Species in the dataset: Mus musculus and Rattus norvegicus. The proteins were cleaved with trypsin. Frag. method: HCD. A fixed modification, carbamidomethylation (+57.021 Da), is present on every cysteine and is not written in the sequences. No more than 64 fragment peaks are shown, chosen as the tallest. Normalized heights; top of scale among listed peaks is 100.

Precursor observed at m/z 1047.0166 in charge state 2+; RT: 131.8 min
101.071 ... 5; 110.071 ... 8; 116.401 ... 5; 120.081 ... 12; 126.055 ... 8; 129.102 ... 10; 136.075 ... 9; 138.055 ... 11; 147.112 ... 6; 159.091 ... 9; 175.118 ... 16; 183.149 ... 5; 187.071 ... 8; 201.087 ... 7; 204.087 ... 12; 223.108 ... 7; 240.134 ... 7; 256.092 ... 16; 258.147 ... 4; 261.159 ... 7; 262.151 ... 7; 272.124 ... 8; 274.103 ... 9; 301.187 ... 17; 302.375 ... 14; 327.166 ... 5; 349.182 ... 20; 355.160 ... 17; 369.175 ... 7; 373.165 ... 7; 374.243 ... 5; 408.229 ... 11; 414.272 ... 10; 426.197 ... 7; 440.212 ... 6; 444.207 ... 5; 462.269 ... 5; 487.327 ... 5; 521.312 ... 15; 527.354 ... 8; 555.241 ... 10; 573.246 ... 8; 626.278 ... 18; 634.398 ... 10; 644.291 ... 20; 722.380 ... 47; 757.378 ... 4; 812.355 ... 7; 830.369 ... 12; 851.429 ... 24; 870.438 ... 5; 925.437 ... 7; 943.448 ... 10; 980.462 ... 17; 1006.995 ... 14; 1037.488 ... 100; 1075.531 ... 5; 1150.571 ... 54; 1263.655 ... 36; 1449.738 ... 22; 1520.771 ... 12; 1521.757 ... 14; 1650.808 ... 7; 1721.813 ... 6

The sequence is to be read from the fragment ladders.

The neutral mass is 2092.019 Da for the 2+ precursor at m/z 1047.0166.

The y ladder begins at 19.018 (water plus a proton) and is read from the C-terminus:
y1 175.118: +156.100 = R
y2 262.151: +87.033 = S
y3 349.182: +87.031 = S
y4 462.269: +113.087 = L/I
y6 722.380: +260.111 = maybe L/I + M(+15.99), or P + Y; order not shown
y7 851.429: +129.049 = E
y8 980.462: +129.033 = possibly E
y9 1037.488: +57.026 = G
y10 1150.571: +113.083 = L/I
y11 1263.655: +113.084 = L/I
y12 1449.738: +186.083 = W
y13 1520.771: +71.033 = A
Between the last y ion and the whole peptide (MH+): 572.25 = unidentified residues

b series, N-terminal residue first, counted from a proton (1.007):
b ion 187.071: +186.064 = maybe W, or A + D, or E + G; order not shown
b ion 274.103: +87.032 = S
b ion 373.165: +99.062 = V
b ion 444.207: +71.042 = A
b ion 573.246: +129.039 = E
b ion 644.291: +71.045 = A
b ion 830.369: +186.078 = W
b ion 943.448: +113.079 = L/I

Combined: <186.064>SVAEAWLLG<129.033>E<260.111>LSSR. These steps give only the mass of each gap. Any L could be I.

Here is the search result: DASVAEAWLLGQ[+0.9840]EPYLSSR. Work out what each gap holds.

DA weighs 186.064, for the gap of 186.064.
Q[+0.9840] weighs 129.043, for the gap of 129.033.
PY weighs 260.116, for the gap of 260.111.
The whole peptide comes to 2092.011 Da, against 2092.019 measured.

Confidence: confident
Annotation: y1 (175.12) | y2 (262.15) | y3 (349.18) | y4 (462.27) | y6 (722.38) | y7 (851.43) | y8 (980.46) | y9 (1037.49) | y10 (1150.57) | y11 (1263.66) | y12 (1449.74) | y13 (1520.77) | b2 (187.07) | b3 (274.10) | b4 (373.17) | b5 (444.21) | b6 (573.25) | b7 (644.29) | b8 (830.37) | b9 (943.45) | b3-H2O (256.09) | b4-H2O (355.16) | b5-H2O (426.20) | b6-H2O (555.24) | b7-H2O (626.28) | b8-H2O (812.36) | b9-H2O (925.44) | int AE (201.09) | int ASV-H2O (240.13) | int ASV (258.15) | int AEA (272.12) | Imm-Y (136.08) | Imm-W (159.09) | y13 isotope (1521.76)